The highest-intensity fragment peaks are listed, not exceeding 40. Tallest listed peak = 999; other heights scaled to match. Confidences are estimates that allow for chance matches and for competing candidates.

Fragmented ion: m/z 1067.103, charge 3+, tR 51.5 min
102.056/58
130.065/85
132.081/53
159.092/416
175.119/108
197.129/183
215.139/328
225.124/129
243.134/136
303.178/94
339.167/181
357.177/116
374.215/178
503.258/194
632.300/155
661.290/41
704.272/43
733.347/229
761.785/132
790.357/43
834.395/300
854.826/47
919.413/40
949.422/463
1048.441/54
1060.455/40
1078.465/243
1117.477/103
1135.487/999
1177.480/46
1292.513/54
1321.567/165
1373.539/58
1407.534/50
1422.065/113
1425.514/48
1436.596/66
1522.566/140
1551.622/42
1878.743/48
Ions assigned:
* 175.119 = y1
* 303.178 = y2
* 374.215 = y3
* 503.258 = y4
* 632.300 = y5
* 733.347 = y6
* 834.395 = y7
* 949.422 = y8
* 1078.465 = y9
* 1135.487 = y10
* 1321.567 = y11
* 661.290 = y11^2
* 1436.596 = y12
* 1551.622 = y13
* 1373.539 = y23^2
* 1422.065 = y24^2
* 243.134 = b2
* 357.177 = b3
* 1878.743 = b16
* 1060.455 = y9-18
* 1117.477 = y10-18
* 225.124 = b2-18
* 339.167 = b3-18
* 102.056 = a1
* 215.139 = a2
* 159.092 = Imm-W
Candidate: EINPPPHTMEEEEDDDWGEDTTEEAQR 0.99
Mods: none
Formula: C131H191N35O57S
Calculated monoisotopic mass: 3198.2844 Da
Explained intensity: 83%
Protein: Eukaryotic translation initiation factor 5 (EIF5, P55010)
Protein positions: 187-213

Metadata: In terms of species, the sample is from Homo sapiens. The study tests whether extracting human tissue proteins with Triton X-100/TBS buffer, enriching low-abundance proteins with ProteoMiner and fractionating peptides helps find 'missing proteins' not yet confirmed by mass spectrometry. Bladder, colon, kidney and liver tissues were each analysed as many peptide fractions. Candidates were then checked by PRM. Conditions of this sample: material: bladder tissue; method: LC-MS/MS, Q Exactive HF. Fragmented by HCD.